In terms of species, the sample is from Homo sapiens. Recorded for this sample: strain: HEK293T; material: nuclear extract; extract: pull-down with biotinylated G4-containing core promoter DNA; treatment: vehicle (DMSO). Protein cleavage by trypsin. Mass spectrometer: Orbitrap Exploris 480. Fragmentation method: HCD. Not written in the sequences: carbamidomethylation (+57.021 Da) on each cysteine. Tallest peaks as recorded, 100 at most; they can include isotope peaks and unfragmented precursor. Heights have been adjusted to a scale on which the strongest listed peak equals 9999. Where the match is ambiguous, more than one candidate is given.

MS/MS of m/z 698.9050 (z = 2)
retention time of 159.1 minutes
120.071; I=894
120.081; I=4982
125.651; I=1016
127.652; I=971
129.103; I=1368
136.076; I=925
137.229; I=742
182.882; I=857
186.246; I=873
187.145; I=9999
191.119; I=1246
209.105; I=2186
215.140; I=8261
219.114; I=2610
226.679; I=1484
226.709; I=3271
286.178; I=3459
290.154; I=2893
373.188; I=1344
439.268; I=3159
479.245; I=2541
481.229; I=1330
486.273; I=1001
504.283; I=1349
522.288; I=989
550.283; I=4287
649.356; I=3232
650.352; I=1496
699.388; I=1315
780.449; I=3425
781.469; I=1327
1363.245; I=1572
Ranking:
  TLAFAIPMIHAVL 90%
Precursor error: +0.4 ppm | Share of listed intensity explained: 72% | Cleavages seen: 5 of 12 | Source protein: ATP-dependent RNA helicase DDX24 (DDX24, Q9GZR7) | Residues: 244-256 | Organism: Homo sapiens | Measured neutral mass: 1395.795 Da | Termini: one end was not made by the enzyme
Assignments: 120.081 is immonium F, 187.145 is a(2), 191.119 is int AF-CO, 209.105 is int HA, 215.140 is b(2), 219.114 is int AF, 286.178 is b(3), 290.154 is int AFA, 439.268 is y(4), 479.245 is int PMIH, 486.273 is b(5)-H2O, 504.283 is b(5), 550.283 is int PMIHA, 649.356 is int PMIHAV, 780.449 is y(7)